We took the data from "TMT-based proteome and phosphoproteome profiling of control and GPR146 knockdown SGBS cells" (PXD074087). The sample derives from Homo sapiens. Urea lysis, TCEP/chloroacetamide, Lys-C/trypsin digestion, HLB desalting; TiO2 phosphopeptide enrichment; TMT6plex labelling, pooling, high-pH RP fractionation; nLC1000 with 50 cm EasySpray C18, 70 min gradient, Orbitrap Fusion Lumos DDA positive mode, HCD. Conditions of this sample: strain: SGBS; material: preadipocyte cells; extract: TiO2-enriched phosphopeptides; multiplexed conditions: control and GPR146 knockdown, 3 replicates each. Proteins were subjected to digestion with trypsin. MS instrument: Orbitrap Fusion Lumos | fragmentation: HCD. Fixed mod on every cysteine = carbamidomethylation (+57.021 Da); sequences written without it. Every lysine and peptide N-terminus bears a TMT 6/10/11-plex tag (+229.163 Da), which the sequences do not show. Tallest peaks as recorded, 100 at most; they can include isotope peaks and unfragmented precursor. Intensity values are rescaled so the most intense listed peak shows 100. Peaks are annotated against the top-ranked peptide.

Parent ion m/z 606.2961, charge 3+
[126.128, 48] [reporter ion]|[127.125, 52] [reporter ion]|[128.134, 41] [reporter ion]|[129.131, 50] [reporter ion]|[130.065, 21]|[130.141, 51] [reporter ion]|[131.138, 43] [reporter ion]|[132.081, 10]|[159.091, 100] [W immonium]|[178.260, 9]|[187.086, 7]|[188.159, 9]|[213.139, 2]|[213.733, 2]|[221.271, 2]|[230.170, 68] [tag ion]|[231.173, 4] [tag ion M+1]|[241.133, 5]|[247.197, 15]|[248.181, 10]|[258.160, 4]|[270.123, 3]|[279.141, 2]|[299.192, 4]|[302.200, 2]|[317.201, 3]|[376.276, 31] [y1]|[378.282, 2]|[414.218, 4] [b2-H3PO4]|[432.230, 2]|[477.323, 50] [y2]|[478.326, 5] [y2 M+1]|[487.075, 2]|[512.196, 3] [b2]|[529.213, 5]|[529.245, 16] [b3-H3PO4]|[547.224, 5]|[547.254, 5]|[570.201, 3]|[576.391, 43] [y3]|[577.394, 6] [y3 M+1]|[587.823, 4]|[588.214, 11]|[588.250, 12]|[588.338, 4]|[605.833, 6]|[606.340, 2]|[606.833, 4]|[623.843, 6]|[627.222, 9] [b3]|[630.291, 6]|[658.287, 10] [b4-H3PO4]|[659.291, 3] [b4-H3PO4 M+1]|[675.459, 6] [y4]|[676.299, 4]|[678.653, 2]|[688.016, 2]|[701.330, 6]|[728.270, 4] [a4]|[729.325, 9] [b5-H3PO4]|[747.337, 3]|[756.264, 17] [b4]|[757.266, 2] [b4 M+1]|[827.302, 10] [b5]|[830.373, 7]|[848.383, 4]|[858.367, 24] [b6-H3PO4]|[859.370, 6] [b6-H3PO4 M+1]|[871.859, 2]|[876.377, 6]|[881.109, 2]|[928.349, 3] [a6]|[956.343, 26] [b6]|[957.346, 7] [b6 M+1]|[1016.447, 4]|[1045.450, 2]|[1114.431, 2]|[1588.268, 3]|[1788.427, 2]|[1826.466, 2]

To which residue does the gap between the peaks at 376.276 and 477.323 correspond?
Delta = 101.047; match: threonine (T) (residue mass 101.048).

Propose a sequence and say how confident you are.
S(ph)DDEAEWVVTK [99%]

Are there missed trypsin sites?
Missed cleavages: none.